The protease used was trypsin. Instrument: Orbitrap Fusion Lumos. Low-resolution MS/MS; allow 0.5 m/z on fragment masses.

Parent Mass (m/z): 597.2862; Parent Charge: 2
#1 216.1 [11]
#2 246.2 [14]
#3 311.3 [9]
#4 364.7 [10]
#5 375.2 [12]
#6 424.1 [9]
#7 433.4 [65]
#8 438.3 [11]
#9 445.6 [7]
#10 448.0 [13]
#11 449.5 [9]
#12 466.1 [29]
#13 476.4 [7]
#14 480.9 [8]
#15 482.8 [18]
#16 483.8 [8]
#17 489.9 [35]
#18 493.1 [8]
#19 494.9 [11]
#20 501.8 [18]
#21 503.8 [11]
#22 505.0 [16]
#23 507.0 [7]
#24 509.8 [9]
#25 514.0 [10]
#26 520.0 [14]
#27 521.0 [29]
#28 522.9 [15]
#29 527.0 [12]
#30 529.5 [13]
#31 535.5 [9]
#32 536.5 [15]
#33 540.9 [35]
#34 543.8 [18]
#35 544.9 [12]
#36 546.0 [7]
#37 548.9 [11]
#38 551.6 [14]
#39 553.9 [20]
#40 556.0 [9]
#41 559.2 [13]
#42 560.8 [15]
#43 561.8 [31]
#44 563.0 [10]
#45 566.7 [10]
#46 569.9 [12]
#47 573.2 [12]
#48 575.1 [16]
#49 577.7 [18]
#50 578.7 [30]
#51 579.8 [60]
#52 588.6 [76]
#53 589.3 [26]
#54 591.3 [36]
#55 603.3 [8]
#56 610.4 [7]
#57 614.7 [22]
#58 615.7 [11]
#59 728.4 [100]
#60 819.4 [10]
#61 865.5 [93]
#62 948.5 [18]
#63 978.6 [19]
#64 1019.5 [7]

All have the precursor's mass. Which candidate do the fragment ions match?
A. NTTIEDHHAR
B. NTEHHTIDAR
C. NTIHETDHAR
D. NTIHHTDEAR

NTIHHTDEAR (D). Matched b and y ions: 9 for A, 8 for B, 12 for C and 16 for D.

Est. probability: 0.99
Labelled peaks: 728.4 (y6); 865.5 (y7); 588.6 (prec-H2O^2+); 433.4 (y7^2+); 591.3 (y5); 489.9 (y8^2+); 466.1 (b4); 978.6 (y8); 948.5 (b8); 246.2 (y2); 375.2 (y3); 216.1 (b2); 438.3 (a4); 819.4 (b7); 364.7 (y6^2+); 311.3 (b3-H2O); 480.9 (y8-H2O^2+); 603.3 (b5); 1019.5 (b9)